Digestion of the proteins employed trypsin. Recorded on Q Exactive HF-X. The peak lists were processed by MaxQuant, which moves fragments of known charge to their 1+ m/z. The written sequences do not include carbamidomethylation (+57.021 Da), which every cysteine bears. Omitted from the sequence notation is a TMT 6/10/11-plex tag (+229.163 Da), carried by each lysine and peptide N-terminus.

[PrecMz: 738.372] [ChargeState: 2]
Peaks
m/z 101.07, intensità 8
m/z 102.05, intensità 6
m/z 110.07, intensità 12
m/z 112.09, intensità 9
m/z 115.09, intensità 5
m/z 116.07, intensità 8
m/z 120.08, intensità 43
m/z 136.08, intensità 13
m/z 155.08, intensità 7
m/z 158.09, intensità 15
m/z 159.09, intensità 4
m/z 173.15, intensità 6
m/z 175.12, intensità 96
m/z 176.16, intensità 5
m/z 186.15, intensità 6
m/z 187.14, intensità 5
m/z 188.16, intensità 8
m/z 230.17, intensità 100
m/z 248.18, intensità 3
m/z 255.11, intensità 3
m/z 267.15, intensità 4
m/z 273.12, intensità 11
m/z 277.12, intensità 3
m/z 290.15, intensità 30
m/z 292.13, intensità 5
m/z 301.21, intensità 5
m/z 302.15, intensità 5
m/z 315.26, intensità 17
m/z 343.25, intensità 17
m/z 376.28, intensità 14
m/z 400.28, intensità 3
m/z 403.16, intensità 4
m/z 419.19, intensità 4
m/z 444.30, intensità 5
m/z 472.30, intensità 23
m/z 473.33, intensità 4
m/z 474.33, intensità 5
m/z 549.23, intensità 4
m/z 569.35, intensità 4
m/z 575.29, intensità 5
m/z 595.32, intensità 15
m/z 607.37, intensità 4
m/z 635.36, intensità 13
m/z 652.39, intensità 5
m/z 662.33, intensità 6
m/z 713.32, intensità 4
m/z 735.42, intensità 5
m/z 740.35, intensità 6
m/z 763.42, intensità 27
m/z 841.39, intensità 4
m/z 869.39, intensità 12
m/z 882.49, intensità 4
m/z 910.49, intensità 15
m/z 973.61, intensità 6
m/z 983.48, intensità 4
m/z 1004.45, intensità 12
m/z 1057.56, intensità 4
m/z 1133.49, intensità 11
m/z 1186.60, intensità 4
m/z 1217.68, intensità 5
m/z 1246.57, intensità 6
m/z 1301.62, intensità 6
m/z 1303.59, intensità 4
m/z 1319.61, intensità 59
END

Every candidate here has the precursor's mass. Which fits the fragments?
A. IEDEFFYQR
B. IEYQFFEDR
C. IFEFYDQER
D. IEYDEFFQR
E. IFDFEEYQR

B. b and y ions matched to peaks: 6 for A, 15 for B, 4 for C, 8 for D and 4 for E.

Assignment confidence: 99%
Annotation:
230.17 → tag ion
175.12 → y1
120.08 → F immonium
290.15 → y2
763.42 → b4
472.30 → b2
343.25 → b1
315.26 → a1
910.49 → b5
158.09 → y1-17
136.08 → Y immonium
635.36 → b3
1004.45 → y7
1133.49 → y8
273.12 → y2-17
112.09 → R-17 immonium
101.07 → Q immonium
102.05 → E immonium
1301.62 → b8
292.13 → internal YQ
444.30 → a2
735.42 → a4
419.19 → y3
549.23 → y4-17
1057.56 → b6
882.49 → a5
1186.60 → b7
607.37 → a3
841.39 → y6
713.32 → y5
277.12 → internal FE